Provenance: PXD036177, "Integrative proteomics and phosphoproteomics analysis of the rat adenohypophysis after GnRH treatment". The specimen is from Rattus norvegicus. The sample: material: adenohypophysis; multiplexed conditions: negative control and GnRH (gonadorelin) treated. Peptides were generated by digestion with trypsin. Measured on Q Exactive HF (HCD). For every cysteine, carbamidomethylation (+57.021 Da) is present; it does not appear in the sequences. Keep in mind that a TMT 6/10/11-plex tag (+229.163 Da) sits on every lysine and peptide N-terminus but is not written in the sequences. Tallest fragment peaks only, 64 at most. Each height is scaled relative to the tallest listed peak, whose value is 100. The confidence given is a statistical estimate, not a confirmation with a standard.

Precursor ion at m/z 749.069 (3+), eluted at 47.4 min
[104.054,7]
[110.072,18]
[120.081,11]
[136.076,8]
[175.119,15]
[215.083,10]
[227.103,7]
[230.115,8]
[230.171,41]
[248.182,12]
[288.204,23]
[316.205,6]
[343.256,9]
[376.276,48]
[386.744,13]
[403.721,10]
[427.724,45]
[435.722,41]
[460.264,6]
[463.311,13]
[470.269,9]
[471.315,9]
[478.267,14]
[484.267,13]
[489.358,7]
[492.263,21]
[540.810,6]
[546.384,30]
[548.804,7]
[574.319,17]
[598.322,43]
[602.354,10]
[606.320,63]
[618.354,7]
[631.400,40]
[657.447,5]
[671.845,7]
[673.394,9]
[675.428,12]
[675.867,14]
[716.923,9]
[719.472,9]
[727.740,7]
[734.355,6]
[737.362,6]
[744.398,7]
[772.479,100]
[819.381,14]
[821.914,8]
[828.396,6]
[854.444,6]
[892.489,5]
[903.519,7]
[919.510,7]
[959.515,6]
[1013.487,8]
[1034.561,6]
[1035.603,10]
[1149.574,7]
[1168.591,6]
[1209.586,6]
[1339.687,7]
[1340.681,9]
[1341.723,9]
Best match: AAVM(+15.99)HDILDMMPEGIK
Reliability: weak, 55%
Alternatives: AAVMHDILDM(+15.99)MPEGIK (weak, 40%)
Protein match: Pre-mRNA-processing-splicing factor 8 (Prpf8, G3V6H2); Location: 687-702
Ion assignments (best match):
772.479  y5+
606.320  b9++
376.276  y1+
435.722  b6++
230.171  cleaved tag
546.384  y3+
492.263  b7++
110.072  immonium H
386.744  y5++
675.428  y4+
471.315  b3+
104.054  immonium M
671.845  b10++
489.358  y2+
548.804  b8++
903.519  y6+
1149.574  y8+
618.354  b4+
227.103  int(PE)
737.362  b11++
1034.561  y7+